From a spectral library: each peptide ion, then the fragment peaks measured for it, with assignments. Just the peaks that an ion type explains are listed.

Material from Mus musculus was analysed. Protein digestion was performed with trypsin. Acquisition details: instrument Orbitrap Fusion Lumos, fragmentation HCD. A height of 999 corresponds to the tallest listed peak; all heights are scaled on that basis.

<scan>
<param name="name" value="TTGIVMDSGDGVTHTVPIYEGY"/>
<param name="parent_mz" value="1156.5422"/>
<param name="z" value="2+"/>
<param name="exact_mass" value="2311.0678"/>
<mz>136.075 143.118 171.113 175.107 182.081 183.149 185.092 203.102 211.144 239.103 242.113 260.124 265.118 270.181 272.161 293.113 345.213 350.135 355.198 368.146 371.228 373.208 444.281 454.266 472.277 503.251 513.198 531.208 560.272 585.306 603.317 718.342 723.336 741.345 777.371 1078.525 1179.565 1472.657 1507.701 1553.721 1571.734 1709.753 1781.878 1840.799</mz>
<intensity>181 109 54 65 157 221 99 172 310 141 454 489 280 91 86 569 623 273 148 79 56 466 157 219 222 337 113 321 119 75 56 53 93 999 42 46 98 94 46 106 182 57 47 60</intensity>
<ion>"immonium Y" "GI-CO internal" "GI internal" "a2" "y1" "PI-CO internal" "b2-H2O" "b2" "PI internal" "y2" "b3-H2O" "b3" "YE-CO internal" "GIV internal" "TGI internal" "YE internal" "a4" "y3-H2O" "b4-H2O" "y3" "TGIV internal" "b4" "a5" "b5-H2O" "b5" "PIYE internal" "y4-H2O" "y4" "PIYEG internal" "b6-H2O" "b6" "b7" "y6-H2O" "y6" "b16-H2O++" "y9" "y10" "b15" "y14" "b16-H2O" "b16" "y16" "b18" "y17"</ion>
</scan>
Reliability: firm, 99%

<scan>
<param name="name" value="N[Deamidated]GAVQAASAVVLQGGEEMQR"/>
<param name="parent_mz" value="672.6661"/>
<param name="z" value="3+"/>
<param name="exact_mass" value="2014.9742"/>
<mz>175.117 185.164 213.159 242.149 244.092 259.090 303.176 315.165 343.162 434.217 458.701 524.247 542.261 563.258 613.296 682.316 749.323 753.353 771.365 806.347 828.406 852.418 870.431 916.386 917.385 934.406 969.497 1047.492</mz>
<intensity>126 71 67 116 170 77 67 98 71 115 108 59 94 143 108 92 204 266 182 999 58 94 354 63 186 474 160 194</intensity>
<ion>"y1" "VL-CO internal" "VL internal" "LQ internal" "b3" "EE internal" "y2" "a4" "b4" "y3" "y8-H2O++" "y9++" "b6" "y4" "b7" "b8-H2O" "y6" "b9-H2O" "b9" "y7" "y16-H2O++" "b10-H2O" "b10" "y8-H2O" "y8-NH3" "y8" "b11" "y9"</ion>
</scan>
Reliability: firm, 99%